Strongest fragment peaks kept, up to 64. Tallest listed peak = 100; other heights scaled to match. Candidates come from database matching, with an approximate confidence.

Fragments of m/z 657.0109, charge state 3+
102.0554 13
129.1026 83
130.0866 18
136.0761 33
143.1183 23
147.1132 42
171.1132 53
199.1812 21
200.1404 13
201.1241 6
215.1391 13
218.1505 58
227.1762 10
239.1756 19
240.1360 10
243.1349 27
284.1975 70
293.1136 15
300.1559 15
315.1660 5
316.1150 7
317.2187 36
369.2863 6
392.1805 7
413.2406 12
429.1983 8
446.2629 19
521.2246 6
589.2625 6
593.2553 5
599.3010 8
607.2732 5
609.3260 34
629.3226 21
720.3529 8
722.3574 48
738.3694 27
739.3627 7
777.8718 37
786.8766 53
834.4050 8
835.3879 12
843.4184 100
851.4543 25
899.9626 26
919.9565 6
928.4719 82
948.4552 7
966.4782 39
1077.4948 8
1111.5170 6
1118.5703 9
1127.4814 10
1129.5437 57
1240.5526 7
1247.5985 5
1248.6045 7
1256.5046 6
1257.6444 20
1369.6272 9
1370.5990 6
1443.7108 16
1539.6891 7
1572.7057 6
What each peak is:
y(1)+ +K: 147.1132
y(2)+ +A: 218.1505
y(3)+ +V: 317.2187
y(4)+ +E: 446.2629
y(5)+ +Y: 609.3260
y(6)+ +E: 738.3694
y(7)+ +L: 851.4543
y(8)+ +D: 966.4782
y(9)+ +Y: 1129.5437
y(10)+ +K: 1257.6444
y(10)++: 629.3226
y(12)+ +GE: 1443.7108
y(12)++: 722.3574
y(13)++ +E: 786.8766
y(14)++ +L: 843.4184
y(15)++ +I: 899.9626
y(16)++ +G: 928.4719
b(2)+ +IG: 171.1132
b(3)+ +I: 284.1975
b(10)+: 1118.5703
y(1)-H2O+: 129.1026
y(1)-NH3+: 130.0866
y(2)-H2O+: 200.1404
y(2)-NH3+: 201.1241
y(6)-H2O+: 720.3529
y(13)-H2O++: 777.8718
y(16)-NH3++: 919.9565
a(2)+: 143.1183
internal-IL-CO: 199.1812
internal-LE-CO: 215.1391
internal-IL: 227.1762
internal-LE: 243.1349
internal-EY: 293.1136
internal-LEG: 300.1559
internal-GEK: 315.1660
internal-EGE: 316.1150
internal-YDL: 392.1805
internal-GILE: 413.2406
internal-LEGE: 429.1983
internal-YDLE: 521.2246
E immonium: 102.0554
Y immonium: 136.0761
Peptide call: IGILEGEKYDLEYEVAK
Match probability: 99%
Other candidates: none found
Modifications: none | Chemical formula: C90H141N19O30 | Calculated mass: 1968.0092 Da | Explained intensity: 88% | Bonds covered: 15 of 16 | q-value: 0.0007 | Protein match: Troponin I (ANN_01901, A0ABQ8TUT6) | Residues: 104-120 | Neutral mass: 1968.011 Da

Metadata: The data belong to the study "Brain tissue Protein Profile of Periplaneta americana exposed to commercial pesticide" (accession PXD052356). Sample species: Periplaneta americana. Conditions of this sample: material: brain tissue; treatment: commercial pesticide (Laxman Rekha). The protein sample was treated with trypsin for digestion. The instrument in this experiment was Q Exactive; ions were fragmented by HCD.